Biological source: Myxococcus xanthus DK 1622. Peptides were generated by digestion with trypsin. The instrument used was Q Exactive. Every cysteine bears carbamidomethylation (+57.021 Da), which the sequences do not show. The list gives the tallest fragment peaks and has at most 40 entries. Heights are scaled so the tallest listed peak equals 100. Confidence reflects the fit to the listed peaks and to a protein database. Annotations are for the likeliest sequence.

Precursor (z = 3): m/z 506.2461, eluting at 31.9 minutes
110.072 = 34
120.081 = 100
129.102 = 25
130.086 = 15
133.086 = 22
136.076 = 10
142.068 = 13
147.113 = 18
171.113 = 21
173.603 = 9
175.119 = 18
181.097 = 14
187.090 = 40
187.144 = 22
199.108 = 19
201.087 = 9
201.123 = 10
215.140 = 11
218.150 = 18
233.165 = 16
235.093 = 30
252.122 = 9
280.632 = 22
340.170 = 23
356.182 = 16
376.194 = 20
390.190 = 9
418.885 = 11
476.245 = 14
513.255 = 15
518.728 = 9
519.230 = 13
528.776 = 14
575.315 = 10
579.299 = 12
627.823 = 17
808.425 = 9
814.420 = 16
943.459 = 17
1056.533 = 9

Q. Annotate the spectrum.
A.
| m/z | ion |
|---|---|
| 110.072 | imm(H) |
| 175.119 | y1 |
| 235.093 | a2 |
| 376.194 | y4 |
| 418.885 | y12(3+) |
| 513.255 | y5 |
| 528.776 | y10(2+) |
| 579.299 | y11(2+) |
| 627.823 | y12(2+) |
| 814.420 | y8 |
| 943.459 | y9 |
| 1056.533 | y10 |

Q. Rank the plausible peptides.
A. MMPTLESTLHSGGR, probability 99%